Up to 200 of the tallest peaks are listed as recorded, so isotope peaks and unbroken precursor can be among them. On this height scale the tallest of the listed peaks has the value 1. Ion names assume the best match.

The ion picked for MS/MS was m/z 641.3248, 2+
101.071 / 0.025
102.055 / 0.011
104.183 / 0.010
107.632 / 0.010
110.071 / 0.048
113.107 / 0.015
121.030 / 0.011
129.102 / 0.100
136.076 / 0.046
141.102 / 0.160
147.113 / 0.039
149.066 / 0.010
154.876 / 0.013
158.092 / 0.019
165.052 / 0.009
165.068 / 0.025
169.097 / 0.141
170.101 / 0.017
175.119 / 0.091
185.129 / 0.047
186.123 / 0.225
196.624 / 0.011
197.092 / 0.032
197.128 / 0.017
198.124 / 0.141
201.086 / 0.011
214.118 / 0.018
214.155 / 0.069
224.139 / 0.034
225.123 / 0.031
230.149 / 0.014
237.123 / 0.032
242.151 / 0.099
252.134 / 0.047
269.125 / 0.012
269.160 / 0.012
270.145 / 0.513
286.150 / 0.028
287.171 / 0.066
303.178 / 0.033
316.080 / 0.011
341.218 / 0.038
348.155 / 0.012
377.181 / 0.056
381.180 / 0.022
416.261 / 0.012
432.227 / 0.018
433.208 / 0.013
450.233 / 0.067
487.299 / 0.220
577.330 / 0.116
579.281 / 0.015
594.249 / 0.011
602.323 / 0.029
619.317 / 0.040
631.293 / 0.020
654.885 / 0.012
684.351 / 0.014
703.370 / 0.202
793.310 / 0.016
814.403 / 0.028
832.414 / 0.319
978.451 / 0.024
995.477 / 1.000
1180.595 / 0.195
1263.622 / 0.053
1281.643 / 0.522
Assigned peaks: 995.477 y8, 1281.643 p, 270.145 b2-NH3, 832.414 y7, 487.299 y4, 703.370 y6, 1180.595 y9, 242.151 internal-IQ, 175.119 y1, 214.155 internal-IQ-CO, 450.233 b3, 287.171 b2, 185.129 internal-AI, 136.076 imm(Y), 303.178 y2, 602.323 y5, 286.150 y2-NH3, 814.403 y7-H2O, 101.071 imm(Q), 978.451 y8-NH3, 158.092 y1-NH3, 432.227 b3-H2O, 579.281 b4, 433.208 b3-NH3, 269.160 b2-H2O, 416.261 y3, 102.055 imm(E)
Best candidate: TK[Carbamidomethyl]YETDAIQR
Probability: 90%
Modifications: carbamidomethylation on K2 | Molecular formula: C54H88N16O20 | Error: -0.8 ppm | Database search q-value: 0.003 | Order not shown by the fragments: none

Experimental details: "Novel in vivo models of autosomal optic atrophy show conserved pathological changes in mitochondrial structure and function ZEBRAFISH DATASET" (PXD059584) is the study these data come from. The sample was obtained from Danio rerio. Enzyme used for proteolysis: trypsin. Acquired on Q Exactive. Peaks come from MaxQuant's processed lists, in which most multiply charged fragments are given as 1+.